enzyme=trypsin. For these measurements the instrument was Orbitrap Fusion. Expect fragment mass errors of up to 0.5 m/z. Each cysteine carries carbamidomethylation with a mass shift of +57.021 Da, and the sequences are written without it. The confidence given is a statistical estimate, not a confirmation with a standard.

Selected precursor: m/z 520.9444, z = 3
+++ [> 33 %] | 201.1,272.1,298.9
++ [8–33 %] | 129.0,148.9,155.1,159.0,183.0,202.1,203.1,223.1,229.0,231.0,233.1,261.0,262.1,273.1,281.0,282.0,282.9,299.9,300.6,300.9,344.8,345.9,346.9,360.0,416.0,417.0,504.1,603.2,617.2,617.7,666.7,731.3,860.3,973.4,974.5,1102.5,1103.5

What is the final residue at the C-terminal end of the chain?
K, that is, lysine.

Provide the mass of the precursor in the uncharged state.
Applying (m/z − 1.00728) × 3 yields 1559.811 Da.

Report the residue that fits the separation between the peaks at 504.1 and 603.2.
Gap: 99.1 | Match: valine (V) | Residue mass: 99.1

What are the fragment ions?
m/z 262.1: y2
m/z 504.1: y4
m/z 603.2: y5
m/z 731.3: y6
m/z 860.3: y7
m/z 973.4: y8
m/z 1102.5: y9
m/z 617.7: y10 2+
m/z 666.7: y11 2+
m/z 229.0: b2
m/z 416.0: b7 2+
m/z 129.0: y1-H2O
m/z 201.1: a2
m/z 974.5: y8 isotope
m/z 1103.5: y9 isotope

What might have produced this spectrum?
DLVMELEKVELDK (prob. 99%)

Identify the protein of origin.
3'-5' exonuclease (Tery_1621, Q115C4), residues 123 to 135.